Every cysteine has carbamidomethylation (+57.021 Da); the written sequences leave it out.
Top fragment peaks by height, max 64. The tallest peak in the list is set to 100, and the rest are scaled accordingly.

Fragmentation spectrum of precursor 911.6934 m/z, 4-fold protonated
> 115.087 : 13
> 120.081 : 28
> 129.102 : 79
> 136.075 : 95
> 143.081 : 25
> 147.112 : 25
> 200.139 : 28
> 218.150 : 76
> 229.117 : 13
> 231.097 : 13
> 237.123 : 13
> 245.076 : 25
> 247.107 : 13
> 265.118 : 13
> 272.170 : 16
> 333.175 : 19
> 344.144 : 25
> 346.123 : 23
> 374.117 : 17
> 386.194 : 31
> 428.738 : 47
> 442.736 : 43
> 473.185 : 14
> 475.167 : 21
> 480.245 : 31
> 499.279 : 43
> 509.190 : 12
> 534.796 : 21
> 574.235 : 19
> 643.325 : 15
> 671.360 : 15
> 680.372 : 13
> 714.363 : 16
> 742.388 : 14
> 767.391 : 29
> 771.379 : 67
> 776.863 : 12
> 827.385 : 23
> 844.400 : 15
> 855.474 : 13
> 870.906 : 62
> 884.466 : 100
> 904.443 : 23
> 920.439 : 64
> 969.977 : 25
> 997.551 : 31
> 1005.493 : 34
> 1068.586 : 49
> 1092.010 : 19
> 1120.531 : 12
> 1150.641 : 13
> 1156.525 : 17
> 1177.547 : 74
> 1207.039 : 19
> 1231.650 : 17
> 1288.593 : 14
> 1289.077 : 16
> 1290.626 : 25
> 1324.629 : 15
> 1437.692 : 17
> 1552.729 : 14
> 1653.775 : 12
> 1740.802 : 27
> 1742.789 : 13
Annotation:
115.087: a2
120.081: immonium F
129.102: y1-18
136.075: immonium Y
143.081: b2
147.112: y1
200.139: y2-18
218.150: y2
229.117: int. EV
231.097: int. TE
237.123: int. YT-28
245.076: int. ED
247.107: int. YT-18
265.118: int. YT
333.175: y3
344.144: int. DEV
346.123: int. TED
374.117: int. EDE
386.194: b9(2+)
442.736: b10(2+)
473.185: int. EDEV
475.167: int. TEDE
480.245: y4
499.279: b11(2+)
509.190: int. YTED
534.796: b12(2+)
643.325: b7
714.363: b8
767.391: y7
771.379: b9
776.863: y14(2+)
827.385: y15(2+)
844.400: b17-18(2+)
870.906: y16(2+)
884.466: b10
904.443: y8
920.439: y17(2+)
969.977: y18(2+)
997.551: b11
1005.493: y9
1068.586: b12
1092.010: y20(2+)
1120.531: y10
1156.525: y21(2+)
1177.547: y11
1207.039: y22(2+)
1231.650: b13
1288.593: y23(2+)
1290.626: y12
1437.692: y13
1552.729: y14
1653.775: y15
1740.802: y16
Proposed peptide: AAAKGPM[Oxidation]AGILAYTEDEVVSTDFLGDTHSSIFDAK - 0.99
Modifications: oxidation on M7 | Elemental formula: C160H247N39O56S | Error: +1.2 ppm | Backbone bonds with an ion: 26 of 34 | From protein: Glyceraldehyde-3-phosphate dehydrogenase, testis-specific (GAPDHS, O14556) | Protein's organism: Homo sapiens | Observed mass: 3642.744 Da

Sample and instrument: Source species: Homo sapiens. The digesting enzyme was trypsin. Precursor fragmentation: HCD.